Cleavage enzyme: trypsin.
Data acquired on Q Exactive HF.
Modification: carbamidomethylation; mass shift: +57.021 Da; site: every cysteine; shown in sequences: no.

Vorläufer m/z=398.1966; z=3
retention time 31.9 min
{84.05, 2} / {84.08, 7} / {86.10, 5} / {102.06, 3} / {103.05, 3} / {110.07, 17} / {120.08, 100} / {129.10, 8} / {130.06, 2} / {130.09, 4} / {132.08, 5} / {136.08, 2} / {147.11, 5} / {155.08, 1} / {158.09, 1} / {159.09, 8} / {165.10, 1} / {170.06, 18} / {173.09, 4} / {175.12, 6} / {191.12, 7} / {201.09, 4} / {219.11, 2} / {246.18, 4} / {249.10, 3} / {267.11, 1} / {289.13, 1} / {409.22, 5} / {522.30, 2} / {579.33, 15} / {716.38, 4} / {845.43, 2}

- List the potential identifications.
  FAEEHGISFR
Conf.: very strong, 99%

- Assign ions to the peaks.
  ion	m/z
y1	175.12
y3	409.22
y4	522.30
y5	579.33
y6	716.38
y7	845.43
b2	219.11
y1-NH3	158.09
a2	191.12
internal AE-CO	173.09
internal AE	201.09
internal EH-H2O	249.10
internal EH	267.11
immonium E-H2O	84.05
immonium L/I	86.10
immonium E	102.06
immonium H	110.07
immonium F	120.08

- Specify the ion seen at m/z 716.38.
  m/z 716.38 is identified as y6, representing the last 6 residues (HGISFR), charge 1+.

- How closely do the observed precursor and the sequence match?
  Theoretical m/z 398.1964; mass error +0.6 ppm.

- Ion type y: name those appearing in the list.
  y1, y3, y4, y5, y6 and y7.